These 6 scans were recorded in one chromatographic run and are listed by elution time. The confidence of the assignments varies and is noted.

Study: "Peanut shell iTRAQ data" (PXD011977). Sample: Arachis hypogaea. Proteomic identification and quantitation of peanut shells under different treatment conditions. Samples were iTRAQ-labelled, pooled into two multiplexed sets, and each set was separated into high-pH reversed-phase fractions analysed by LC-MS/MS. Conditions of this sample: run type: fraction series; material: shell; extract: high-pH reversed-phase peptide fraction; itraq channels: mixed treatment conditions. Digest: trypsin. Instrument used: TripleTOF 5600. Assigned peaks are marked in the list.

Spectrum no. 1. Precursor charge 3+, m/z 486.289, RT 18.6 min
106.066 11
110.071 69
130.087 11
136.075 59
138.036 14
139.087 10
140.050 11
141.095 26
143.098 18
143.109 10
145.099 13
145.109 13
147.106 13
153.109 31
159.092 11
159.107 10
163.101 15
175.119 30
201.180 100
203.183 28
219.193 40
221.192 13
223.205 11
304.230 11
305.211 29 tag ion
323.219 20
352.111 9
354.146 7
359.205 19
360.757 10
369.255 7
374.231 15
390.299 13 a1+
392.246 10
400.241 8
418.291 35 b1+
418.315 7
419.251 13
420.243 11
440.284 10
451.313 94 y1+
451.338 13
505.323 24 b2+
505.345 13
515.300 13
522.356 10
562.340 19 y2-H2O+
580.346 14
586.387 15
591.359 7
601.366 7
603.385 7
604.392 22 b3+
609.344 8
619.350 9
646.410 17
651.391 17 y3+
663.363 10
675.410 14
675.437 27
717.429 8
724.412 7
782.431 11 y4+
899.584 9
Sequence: [+304.2054]-ISVAMAEK[+304.2054]
Reliability: strong, 90%
Bonds covered: 6 of 7
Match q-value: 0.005
Taxon: Arachis hypogaea
Stretches of unproven order: A6-E7

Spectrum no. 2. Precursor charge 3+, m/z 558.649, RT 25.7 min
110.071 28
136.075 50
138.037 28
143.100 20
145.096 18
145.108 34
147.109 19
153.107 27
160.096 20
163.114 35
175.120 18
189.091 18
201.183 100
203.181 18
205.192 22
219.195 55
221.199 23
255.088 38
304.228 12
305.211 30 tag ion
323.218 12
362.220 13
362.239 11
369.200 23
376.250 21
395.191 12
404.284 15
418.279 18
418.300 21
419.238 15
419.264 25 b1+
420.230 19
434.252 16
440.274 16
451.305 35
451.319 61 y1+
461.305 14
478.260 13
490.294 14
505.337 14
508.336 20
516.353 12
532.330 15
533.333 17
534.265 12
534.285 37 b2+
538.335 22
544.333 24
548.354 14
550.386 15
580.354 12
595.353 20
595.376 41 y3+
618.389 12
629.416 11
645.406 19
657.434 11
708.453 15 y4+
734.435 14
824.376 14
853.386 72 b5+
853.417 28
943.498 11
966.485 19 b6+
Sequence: [+304.2054]-NDFGDLLGSK[+304.2054]
Reliability: moderate, 75%

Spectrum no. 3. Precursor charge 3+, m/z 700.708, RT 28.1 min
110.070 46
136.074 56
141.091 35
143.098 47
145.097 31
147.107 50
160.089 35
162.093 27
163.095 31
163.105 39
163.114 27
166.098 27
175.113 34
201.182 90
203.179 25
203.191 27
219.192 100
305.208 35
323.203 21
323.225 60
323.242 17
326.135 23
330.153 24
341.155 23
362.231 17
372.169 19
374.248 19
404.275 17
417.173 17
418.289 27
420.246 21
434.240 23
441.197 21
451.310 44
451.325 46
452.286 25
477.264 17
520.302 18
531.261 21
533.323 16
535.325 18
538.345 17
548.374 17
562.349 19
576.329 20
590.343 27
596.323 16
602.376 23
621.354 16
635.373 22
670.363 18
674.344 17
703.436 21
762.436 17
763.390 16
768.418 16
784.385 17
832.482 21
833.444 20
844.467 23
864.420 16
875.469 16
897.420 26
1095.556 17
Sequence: unidentified

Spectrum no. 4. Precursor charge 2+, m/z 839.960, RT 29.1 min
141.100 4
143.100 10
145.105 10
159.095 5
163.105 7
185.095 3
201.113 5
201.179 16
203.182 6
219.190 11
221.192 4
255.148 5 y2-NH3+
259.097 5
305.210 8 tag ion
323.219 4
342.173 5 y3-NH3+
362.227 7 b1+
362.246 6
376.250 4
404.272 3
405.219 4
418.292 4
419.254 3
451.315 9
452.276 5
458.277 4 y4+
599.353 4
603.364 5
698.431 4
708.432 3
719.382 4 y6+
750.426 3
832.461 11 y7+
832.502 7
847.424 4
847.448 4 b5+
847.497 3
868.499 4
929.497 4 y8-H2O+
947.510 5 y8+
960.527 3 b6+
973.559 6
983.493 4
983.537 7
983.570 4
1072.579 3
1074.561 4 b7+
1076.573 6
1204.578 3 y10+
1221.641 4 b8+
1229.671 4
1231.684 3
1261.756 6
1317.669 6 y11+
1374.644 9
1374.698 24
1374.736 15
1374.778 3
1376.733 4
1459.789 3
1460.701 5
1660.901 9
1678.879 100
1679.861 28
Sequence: [+304.2054]-GLQEDLNFVSPR
Reliability: moderate, 80%

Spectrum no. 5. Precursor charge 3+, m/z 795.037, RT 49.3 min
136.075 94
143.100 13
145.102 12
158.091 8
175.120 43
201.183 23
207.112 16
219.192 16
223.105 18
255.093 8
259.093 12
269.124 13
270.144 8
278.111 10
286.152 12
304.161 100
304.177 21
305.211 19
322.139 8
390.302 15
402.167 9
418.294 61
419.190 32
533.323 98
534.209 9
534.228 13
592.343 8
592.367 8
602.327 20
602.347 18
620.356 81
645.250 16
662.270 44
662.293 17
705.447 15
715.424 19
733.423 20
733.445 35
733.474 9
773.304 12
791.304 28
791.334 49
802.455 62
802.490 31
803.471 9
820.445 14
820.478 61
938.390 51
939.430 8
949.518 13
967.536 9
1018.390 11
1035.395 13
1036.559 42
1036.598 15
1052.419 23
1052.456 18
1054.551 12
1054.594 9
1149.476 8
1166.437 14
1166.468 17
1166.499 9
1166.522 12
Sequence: no confident match

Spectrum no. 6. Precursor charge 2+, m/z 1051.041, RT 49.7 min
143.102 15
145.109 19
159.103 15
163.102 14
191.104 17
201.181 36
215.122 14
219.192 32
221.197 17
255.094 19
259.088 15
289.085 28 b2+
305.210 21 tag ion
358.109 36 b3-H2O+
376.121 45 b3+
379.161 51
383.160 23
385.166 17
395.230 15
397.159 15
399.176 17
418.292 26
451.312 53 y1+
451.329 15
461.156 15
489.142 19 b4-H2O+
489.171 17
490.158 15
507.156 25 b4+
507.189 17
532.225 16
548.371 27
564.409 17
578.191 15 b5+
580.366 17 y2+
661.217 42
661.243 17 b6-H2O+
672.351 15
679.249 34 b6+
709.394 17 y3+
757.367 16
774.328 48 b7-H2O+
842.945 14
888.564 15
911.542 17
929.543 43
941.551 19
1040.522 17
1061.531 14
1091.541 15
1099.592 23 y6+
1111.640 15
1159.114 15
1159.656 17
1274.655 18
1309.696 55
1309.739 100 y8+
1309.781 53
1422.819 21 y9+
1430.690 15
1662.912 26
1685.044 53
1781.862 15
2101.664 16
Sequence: [+42.0106]-MDSMATLPIVQYEEK[+304.2054]
Reliability: strong, 90%
Bonds covered: 10 of 14
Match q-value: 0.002
Taxon: Arachis hypogaea
Stretches of unproven order: M1-D2, P8-I9, V10-Y12